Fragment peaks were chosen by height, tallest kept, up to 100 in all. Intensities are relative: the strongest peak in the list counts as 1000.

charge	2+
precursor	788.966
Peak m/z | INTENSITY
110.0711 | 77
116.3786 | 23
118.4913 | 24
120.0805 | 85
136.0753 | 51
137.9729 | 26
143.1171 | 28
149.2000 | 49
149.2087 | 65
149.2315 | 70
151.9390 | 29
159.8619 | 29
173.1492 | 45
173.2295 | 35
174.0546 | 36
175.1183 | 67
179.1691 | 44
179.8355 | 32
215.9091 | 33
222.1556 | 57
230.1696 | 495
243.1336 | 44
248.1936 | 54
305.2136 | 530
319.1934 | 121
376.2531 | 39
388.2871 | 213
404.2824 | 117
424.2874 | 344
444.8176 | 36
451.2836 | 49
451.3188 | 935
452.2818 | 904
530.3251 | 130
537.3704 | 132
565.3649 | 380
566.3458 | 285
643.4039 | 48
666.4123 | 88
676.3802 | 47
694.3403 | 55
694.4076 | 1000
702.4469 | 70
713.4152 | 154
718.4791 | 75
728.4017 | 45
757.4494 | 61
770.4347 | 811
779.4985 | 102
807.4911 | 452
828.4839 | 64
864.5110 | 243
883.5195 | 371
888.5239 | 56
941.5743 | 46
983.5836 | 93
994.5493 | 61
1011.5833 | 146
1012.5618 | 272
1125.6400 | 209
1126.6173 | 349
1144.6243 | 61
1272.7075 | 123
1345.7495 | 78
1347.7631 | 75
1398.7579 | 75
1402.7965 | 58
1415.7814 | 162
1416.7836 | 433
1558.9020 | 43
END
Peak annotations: b3 = 694.41 | y1 = 451.32 | b1 = 452.28 | y4 = 770.43 | intact tag = 305.21 | b4 = 807.49 | b2 = 565.36 | y5 = 883.52 | b7 = 1126.62 | a1 = 424.29 | y2 = 566.35 | y6 = 1012.56 | b5 = 864.51 | y7 = 1125.64 | y3 = 713.42 | b6 = 1011.58 | a2 = 537.37 | a4 = 779.50 | a6 = 983.58 | a3 = 666.41 | F immonium = 120.08 | y6-H2O = 994.55 | int(IE) = 243.13
Ranking:
  (tmtpro)-FIEIGFDK(tmtpro) 0.99
Elemental formula: C63[13C]14H119N11[15N]4O19
Calculated mass: 1575.9158 Da
Cleavages seen: 7 of 7
Species: Mus musculus
Order taken from the database: none

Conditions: Source organism: Mus musculus. Conditions of this sample: strain: C57BL/6J; genotype: wild type; mixed in run: ages 6, 15, 24 and 30 months. Protease: trypsin. MS instrument: Orbitrap Fusion Lumos.